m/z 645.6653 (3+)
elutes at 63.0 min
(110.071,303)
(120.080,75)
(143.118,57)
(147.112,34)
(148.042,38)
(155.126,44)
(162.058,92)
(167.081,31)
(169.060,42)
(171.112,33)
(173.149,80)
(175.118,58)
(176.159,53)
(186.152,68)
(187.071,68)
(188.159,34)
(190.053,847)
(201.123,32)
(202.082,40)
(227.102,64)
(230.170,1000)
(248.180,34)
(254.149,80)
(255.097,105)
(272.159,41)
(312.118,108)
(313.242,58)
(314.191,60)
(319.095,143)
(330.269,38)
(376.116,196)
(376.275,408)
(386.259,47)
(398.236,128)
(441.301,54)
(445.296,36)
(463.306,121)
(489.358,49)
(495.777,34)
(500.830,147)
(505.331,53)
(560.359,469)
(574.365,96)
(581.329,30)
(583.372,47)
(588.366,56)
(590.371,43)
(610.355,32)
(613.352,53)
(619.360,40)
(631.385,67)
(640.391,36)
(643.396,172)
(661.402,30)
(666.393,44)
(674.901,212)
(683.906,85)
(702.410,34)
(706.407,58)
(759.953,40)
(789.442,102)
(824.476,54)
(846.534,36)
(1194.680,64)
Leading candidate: (+42.01)-M(+15.99)EGISNFK(+229.16)T(+79.97)PSK(+229.16) (0.90)
Monoisotopic mass: 1933.9626 Da
Intensity explained: 69%
Backbone bonds with an ion: 6 of 11
Protein: Lymphokine-activated killer T-cell-originated protein kinase (PBK, Q96KB5)
Neutral mass: 1933.974 Da
Stretches of unproven order: I4-T9
Fragment assignments:
120.080 → imm F
143.118 → GI-CO internal
162.058 → a1
169.060 → EG-H2O internal
171.112 → GI internal
187.071 → EG internal
190.053 → b1
201.123 → IS internal
202.082 → SN internal
230.170 → whole tag
255.097 → b2-CH4SO
312.118 → b3-CH4SO
319.095 → b2
376.116 → b3
376.275 → y1
445.296 → y2-H2O
463.306 → y2
500.830 → y5-H3PO4(2+)
505.331 → FK(+229.16) internal
560.359 → y3
574.365 → y6-H3PO4(2+)
631.385 → y7-H3PO4(2+)
643.396 → y4-H3PO4
674.901 → y8-H3PO4(2+)
706.407 → SNFK(+229.16) internal
759.953 → y10-H3PO4(2+)
824.476 → y11-H3PO4(2+)

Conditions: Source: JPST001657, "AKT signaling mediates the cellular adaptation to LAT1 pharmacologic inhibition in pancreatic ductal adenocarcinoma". The sample analysed here came from Homo sapiens. Peptides were generated by digestion with trypsin. The instrument in this experiment was Q Exactive.